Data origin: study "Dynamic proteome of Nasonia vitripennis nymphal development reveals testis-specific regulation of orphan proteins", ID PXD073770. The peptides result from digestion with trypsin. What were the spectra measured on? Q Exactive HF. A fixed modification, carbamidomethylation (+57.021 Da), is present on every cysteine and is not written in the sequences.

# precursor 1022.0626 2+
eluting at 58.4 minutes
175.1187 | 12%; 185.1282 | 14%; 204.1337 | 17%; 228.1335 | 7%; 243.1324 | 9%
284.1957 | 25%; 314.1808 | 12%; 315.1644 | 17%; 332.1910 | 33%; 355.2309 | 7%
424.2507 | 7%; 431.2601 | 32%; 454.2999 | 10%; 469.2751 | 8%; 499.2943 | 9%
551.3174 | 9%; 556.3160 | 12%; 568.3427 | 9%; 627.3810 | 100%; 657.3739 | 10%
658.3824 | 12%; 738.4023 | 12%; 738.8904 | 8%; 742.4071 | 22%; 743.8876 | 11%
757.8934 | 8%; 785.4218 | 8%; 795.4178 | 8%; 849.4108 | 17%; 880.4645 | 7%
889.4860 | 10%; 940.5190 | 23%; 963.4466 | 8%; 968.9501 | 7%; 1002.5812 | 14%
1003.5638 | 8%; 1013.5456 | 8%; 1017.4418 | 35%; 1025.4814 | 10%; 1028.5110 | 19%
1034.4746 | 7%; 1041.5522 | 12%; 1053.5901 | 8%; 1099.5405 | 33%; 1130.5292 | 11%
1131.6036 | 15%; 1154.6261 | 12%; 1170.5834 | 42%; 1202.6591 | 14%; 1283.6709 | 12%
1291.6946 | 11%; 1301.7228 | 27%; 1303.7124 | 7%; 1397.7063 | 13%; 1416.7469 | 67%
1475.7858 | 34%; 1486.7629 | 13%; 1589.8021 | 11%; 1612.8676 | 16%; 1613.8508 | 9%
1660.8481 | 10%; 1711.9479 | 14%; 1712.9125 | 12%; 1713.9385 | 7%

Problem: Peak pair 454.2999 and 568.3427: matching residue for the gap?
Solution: Gap 114.0428: asparagine (N), residue mass 114.0429.

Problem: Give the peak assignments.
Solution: 204.1337 is y2; 332.1910 is y3; 431.2601 is y4; 627.3810 is y6; 742.4071 is y7; 1041.5522 is y10; 1154.6261 is y11; 1291.6946 is y12; 1475.7858 is y14; 738.4023 is y14^2; 1589.8021 is y15; 795.4178 is y15^2; 1660.8481 is y16; 880.4645 is y17^2; 185.1282 is b2; 284.1957 is b3; 454.2999 is b5; 568.3427 is b6; 889.4860 is b9; 1002.5812 is b10; 1131.6036 is b11; 1202.6591 is b12; 1301.7228 is b13; 1416.7469 is b14; 1612.8676 is b16; 1711.9479 is b17; 314.1808 is y3-18; 315.1644 is y3-17; 551.3174 is b6-17; 1013.5456 is precursor-17^2; 228.1335 is internal VQ; 243.1324 is internal LE; 424.2507 is internal PVVQ

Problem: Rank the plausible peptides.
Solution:
* LAVVANPSHLEAVDPVVQGK | near certain

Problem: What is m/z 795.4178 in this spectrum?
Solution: The ion y15^2 accounts for m/z 795.4178: the last 15 residues (NPSHLEAVDPVVQGK), charge 2+.

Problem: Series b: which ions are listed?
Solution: b2, b3, b5, b6, b9, b10, b11, b12, b13, b14, b16 and b17.